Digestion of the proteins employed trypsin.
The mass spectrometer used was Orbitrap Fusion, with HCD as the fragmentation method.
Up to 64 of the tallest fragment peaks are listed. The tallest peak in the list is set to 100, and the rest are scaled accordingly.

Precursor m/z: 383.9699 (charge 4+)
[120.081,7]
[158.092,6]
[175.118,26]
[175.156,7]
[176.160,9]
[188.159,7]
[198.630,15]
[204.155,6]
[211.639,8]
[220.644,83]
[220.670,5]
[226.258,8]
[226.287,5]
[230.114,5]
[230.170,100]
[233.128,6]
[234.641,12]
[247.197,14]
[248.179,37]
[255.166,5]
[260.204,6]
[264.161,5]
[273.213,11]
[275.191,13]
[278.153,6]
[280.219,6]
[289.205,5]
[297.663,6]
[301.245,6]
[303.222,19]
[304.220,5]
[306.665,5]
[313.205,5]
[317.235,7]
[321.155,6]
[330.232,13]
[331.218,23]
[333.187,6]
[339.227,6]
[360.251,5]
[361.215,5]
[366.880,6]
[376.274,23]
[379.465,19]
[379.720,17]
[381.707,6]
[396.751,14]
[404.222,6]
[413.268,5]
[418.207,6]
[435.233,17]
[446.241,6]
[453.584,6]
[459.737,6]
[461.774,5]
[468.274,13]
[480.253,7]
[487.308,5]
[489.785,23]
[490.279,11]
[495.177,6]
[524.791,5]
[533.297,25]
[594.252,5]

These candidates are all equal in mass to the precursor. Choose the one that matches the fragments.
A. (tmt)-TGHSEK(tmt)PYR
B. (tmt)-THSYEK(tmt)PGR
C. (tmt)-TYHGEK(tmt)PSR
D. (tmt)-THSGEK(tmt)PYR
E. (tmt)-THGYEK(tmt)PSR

The answer is D, (tmt)-THSGEK(tmt)PYR. Matches (b and y ions) = 7 for A, 8 for B, 3 for C, 12 for D and 6 for E.

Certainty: secure, 99%
Marked peaks:
y1-NH3 158.092
y1 175.118
whole tag 230.170
b2++ 234.641
b3++ 278.153
b4-H2O++ 297.663
a1 303.222
b4++ 306.665
y2-NH3 321.155
b1 331.218
b6+++ 366.880
precursor-H2O++++ 379.465
y4++ 396.751
y3-NH3 418.207
y3 435.233
b8+++ 453.584
b2 468.274
y6++ 489.785
y7-NH3++ 524.791
y7++ 533.297